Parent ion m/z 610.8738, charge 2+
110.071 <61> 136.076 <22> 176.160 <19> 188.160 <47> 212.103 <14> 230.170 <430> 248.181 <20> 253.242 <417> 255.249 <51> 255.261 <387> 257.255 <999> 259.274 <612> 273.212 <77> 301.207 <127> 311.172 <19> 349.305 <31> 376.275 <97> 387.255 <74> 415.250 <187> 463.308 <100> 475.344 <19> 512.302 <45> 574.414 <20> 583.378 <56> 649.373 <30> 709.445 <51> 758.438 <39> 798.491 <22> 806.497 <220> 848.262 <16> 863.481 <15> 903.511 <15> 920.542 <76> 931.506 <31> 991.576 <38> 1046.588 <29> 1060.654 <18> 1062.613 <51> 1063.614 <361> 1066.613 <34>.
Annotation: 230.170 -> cleaved tag | 273.212 -> a(1) | 301.207 -> b(1) | 311.172 -> internal NPV | 376.275 -> y(1) | 387.255 -> a(2) | 415.250 -> b(2) | 463.308 -> y(2) | 512.302 -> b(3) | 709.445 -> y(4) | 758.438 -> b(5) | 806.497 -> y(5) | 903.511 -> y(6)-NH3 | 920.542 -> y(6)
Candidates:
- (+229.16)-ANPVFSK(+229.16) [99%]
Calculated mass: 1219.7331 Da | Precursor mass error: -0.0 ppm | Explained intensity: 31% | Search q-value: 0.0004 | From protein: Uncharacterized protein (MGAL_10B012551, A0A8B6H523) | Protein's organism: Mytilus galloprovincialis | Precursor neutral mass: 1219.733 Da | Order taken from the database: V4-F5

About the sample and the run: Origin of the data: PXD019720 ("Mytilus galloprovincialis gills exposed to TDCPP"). Organism(s): Mytilus galloprovincialis. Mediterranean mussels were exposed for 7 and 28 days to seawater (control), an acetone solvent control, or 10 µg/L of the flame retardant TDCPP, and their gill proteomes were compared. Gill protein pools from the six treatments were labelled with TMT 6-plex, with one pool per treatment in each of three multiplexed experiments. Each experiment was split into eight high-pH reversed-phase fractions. The sample: run type: fraction series; material: gills; mixed conditions: control, solvent control (acetone) and TDCPP 10 µg/L at 7 and 28 days; extract: high pH reversed-phase peptide fraction; fraction: fraction 7. Digestion protease: trypsin. Which instrument? LTQ Orbitrap Elite.